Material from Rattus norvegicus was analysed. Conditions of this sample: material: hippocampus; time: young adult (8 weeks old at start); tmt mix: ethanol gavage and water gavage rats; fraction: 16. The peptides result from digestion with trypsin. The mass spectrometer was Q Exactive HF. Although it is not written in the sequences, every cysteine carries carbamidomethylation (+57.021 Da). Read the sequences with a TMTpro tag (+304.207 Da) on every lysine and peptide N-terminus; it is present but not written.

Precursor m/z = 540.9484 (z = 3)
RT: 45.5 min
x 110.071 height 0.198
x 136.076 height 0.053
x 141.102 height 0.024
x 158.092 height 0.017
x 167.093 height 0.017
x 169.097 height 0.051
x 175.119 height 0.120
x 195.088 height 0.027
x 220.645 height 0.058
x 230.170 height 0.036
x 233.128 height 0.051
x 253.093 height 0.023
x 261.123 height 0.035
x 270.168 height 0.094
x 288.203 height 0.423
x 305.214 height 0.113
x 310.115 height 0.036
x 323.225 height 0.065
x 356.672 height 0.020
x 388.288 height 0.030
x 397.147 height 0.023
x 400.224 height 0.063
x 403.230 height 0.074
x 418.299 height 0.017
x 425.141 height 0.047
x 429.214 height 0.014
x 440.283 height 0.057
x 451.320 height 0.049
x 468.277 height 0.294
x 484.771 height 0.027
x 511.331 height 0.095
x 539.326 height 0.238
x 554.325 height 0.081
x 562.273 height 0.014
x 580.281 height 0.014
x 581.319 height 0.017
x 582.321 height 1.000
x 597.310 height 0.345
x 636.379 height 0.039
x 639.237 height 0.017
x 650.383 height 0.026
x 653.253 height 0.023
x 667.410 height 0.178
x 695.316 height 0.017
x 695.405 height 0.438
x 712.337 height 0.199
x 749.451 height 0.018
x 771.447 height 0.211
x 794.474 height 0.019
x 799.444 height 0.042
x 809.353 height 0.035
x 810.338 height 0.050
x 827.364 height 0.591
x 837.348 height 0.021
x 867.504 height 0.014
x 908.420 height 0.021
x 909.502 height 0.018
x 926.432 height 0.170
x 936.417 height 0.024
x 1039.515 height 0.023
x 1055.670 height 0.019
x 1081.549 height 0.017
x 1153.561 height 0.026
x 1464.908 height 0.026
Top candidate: YNLVDDGHDLR, 0.99
Mods: only the fixed ones | Theoretical neutral mass: 1619.8228 Da | Precursor mass error: +0.3 ppm | Intensity explained: 76% | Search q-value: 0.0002 | Protein: Carboxyl-terminal PDZ ligand of neuronal nitric oxide synthase protein (Nos1ap, O54960) | Taxon: Rattus norvegicus | Observed mass: 1619.823 Da
Matched peaks:
| m/z | ion |
|---|---|
| 582.321 | b2 |
| 827.364 | y7 |
| 695.405 | b3 |
| 288.203 | y2 |
| 597.310 | y5 |
| 468.277 | b1 |
| 712.337 | y6 |
| 110.071 | imm H |
| 667.410 | a3 |
| 926.432 | y8 |
| 175.119 | y1 |
| 305.214 | cleaved tag |
| 554.325 | a2 |
| 403.230 | y3 |
| 440.283 | a1 |
| 136.076 | imm Y |
| 810.338 | y7-NH3 |
| 425.141 | internal DDGH |
| 310.115 | internal DGH |
| 809.353 | y7-H2O |
| 195.088 | internal GH |
| 1153.561 | y10 |
| 1039.515 | y9 |
| 253.093 | internal HD |
| 908.420 | y8-H2O |
| 356.672 | y6++ |
| 794.474 | b4 |
| 909.502 | b5 |
| 695.316 | y6-NH3 |
| 158.092 | y1-NH3 |
| 1081.549 | b7 |
| 167.093 | internal GH-CO |
| 580.281 | y5-NH3 |